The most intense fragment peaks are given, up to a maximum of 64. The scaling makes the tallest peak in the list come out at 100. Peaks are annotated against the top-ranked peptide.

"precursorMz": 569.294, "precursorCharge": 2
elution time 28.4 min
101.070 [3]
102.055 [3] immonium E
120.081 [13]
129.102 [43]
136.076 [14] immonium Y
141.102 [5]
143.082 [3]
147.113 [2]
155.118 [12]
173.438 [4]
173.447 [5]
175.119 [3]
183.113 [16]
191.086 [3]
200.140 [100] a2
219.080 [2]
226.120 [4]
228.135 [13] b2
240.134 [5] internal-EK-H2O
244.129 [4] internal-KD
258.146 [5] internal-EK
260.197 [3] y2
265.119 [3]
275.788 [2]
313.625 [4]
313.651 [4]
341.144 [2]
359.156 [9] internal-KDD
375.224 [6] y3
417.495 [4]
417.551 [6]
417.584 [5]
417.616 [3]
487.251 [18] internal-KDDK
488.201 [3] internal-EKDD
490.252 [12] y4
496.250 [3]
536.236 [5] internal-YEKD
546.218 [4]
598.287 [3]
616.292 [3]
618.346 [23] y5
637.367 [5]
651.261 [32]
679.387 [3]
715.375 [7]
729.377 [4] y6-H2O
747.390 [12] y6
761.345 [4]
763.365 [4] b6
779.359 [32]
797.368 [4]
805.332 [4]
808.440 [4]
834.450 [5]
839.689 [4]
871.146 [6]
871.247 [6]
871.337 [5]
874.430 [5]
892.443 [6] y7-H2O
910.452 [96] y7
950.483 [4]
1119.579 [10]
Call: NIYEKDDKL - 0.99
Formula: C50H80N12O18; Monoisotopic mass: 1136.5714 Da; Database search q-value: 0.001; Protein's organism: Homo sapiens

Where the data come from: Biological source: Homo sapiens. The samples were not digested with a protease. MS/MS acquired on Orbitrap Fusion.